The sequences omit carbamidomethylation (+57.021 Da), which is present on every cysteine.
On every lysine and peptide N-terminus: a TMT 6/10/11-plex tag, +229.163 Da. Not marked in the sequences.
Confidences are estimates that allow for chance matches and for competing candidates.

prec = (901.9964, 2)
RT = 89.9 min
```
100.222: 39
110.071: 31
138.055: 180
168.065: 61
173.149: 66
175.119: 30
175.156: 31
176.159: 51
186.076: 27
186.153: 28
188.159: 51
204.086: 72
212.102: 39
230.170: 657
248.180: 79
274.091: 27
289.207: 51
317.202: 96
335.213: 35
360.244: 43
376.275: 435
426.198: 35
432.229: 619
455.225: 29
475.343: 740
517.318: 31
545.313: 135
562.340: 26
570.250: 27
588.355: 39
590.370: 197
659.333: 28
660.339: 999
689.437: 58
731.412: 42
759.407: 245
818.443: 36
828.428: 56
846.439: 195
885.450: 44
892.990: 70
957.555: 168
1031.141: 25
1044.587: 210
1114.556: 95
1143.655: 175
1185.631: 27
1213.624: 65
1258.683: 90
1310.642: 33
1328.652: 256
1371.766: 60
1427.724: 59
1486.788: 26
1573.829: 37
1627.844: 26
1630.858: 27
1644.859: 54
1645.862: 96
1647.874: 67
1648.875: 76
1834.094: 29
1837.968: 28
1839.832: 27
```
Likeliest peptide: SDIDVSGPNVDVK (confident, 99%)
Modifications: only the fixed ones
Molecular formula: C72[13C]8H133N17[15N]2O27
Monoisotopic mass: 1801.9827 Da
Backbone bonds with an ion: 10 of 12
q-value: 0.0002
From protein: AHNAK nucleoprotein (Ahnak, E9Q616)
Organism: Mus musculus
What each peak is:
m/z 376.275: y1
m/z 475.343: y2
m/z 590.370: y3
m/z 689.437: y4
m/z 957.555: y7
m/z 1044.587: y8
m/z 1143.655: y9
m/z 1258.683: y10
m/z 1371.766: y11
m/z 1486.788: y12
m/z 317.202: b1
m/z 432.229: b2
m/z 545.313: b3
m/z 660.339: b4
m/z 759.407: b5
m/z 846.439: b6
m/z 1114.556: b9
m/z 1213.624: b10
m/z 1328.652: b11
m/z 1427.724: b12
m/z 828.428: b6-H2O
m/z 885.450: b7-H2O
m/z 1310.642: b11-H2O
m/z 289.207: a1
m/z 517.318: a3
m/z 731.412: a5
m/z 818.443: a6
m/z 1185.631: a10
m/z 892.990: parent-H2O 2+
m/z 212.102: internal PN
m/z 426.198: internal PNVD
m/z 230.170: tag ion

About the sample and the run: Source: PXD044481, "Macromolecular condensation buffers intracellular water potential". The sample under study is from Mus musculus. The sample: material: primary lung fibroblasts; tmt channels: control, hypoosmotic, hyperosmotic, low temperature, high temperature (duplicates) mixed in one run. Proteins were cut into peptides with trypsin. Measured on Q Exactive (HCD).